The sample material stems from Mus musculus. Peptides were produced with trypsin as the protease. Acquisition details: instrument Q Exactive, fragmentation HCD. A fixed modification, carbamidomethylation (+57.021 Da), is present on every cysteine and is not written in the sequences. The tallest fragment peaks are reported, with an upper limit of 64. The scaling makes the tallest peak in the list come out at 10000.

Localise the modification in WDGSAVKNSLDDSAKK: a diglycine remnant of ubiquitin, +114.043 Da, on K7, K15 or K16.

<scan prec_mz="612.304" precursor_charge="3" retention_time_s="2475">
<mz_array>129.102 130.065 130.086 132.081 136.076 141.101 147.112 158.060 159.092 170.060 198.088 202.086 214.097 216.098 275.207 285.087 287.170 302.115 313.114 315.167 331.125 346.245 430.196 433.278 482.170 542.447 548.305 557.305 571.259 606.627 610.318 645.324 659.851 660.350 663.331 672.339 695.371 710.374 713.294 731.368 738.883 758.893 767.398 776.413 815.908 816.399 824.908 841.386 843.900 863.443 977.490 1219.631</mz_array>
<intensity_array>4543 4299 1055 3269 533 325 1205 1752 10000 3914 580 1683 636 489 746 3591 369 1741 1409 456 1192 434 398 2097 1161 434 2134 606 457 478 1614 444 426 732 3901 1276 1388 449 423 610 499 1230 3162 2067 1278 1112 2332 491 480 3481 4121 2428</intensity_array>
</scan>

Modification at K7 explains y5 at 548.305, y6 at 663.331 and y8 at 863.443; modification at K15 does not. Localization to K7 is in line with y5 at 548.305, y6 at 663.331 and y8 at 863.443; localization to K16 is not. The modification is placed on K7, which gives WDGSAVK(gg)NSLDDSAKK.

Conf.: 0.99
Assignments: 147.112 [y1] | 275.207 [y2] | 346.245 [y3] | 433.278 [y4] | 548.305 [y5] | 663.331 [y6] | 776.413 [y7] | 863.443 [y8] | 977.490 [y9] | 1219.631 [y10] | 610.318 [y10^2+] | 659.851 [y11^2+] | 695.371 [y12^2+] | 738.883 [y13^2+] | 767.398 [y14^2+] | 824.908 [y15^2+] | 302.115 [b2] | 129.102 [y1-H2O] | 130.086 [y1-NH3] | 645.324 [y6-H2O] | 815.908 [y15-H2O^2+] | 816.399 [y15-NH3^2+] | 841.386 [b7-NH3] | 606.627 [prec-NH3^3+] | 198.088 [internal GSA-H2O] | 216.098 [internal GSA] | 287.170 [internal SAK] | 315.167 [internal NSL] | 331.125 [internal DGSA] | 430.196 [internal NSLD] | 557.305 [internal K(gg)NSL] | 159.092 [immonium W]